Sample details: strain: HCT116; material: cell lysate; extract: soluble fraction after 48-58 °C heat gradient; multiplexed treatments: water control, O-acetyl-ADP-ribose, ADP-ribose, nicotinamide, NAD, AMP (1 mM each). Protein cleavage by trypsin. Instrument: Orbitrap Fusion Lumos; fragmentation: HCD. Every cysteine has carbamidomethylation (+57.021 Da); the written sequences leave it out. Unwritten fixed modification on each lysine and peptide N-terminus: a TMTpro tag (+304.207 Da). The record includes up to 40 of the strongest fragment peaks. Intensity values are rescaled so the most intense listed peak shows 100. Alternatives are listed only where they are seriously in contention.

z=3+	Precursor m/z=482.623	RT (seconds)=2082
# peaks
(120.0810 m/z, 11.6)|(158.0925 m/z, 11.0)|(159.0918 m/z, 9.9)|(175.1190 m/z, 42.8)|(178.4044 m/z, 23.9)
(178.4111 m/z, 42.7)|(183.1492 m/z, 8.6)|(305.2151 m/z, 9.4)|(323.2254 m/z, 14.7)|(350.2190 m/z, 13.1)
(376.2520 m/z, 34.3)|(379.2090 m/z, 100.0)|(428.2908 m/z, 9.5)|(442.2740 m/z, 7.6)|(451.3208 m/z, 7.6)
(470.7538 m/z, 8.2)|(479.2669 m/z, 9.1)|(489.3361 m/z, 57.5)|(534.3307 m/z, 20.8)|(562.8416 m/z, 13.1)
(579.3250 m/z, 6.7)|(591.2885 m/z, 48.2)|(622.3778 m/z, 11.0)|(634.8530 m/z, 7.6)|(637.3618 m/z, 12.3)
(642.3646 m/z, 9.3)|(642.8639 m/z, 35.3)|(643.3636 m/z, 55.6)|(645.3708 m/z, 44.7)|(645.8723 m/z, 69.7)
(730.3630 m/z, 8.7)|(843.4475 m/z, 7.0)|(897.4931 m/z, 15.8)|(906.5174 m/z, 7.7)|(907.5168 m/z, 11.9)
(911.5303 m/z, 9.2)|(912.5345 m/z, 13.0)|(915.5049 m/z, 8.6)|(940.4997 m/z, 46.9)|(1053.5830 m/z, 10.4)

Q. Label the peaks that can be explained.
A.
175.1190 y1 +R
379.2090 y3 +GF
591.2885 y5 +PD
479.2669 y8++ +PLR
376.2520 b1 +A
489.3361 b2 +L
428.2908 b5++ +PLR
534.3307 b7++ +PD
562.8416 b8++ +G
158.0925 y1-NH3
730.3630 y6-NH3
843.4475 y7-NH3
940.4997 y8-NH3
470.7538 y8-NH3++
1053.5830 y9-NH3
579.3250 PLRPD internal
120.0810 imm(F)
305.2151 tag ion

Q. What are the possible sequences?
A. ALPLRPDGFR
Posterior probability: 99%
Also possible: none

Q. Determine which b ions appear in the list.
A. b1, b2, b5, b7 and b8.

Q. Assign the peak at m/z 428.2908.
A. That's b5++ at m/z 428.2908, in other words the first 5 residues (ALPLR), charge 2+.

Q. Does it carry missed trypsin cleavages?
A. It has none.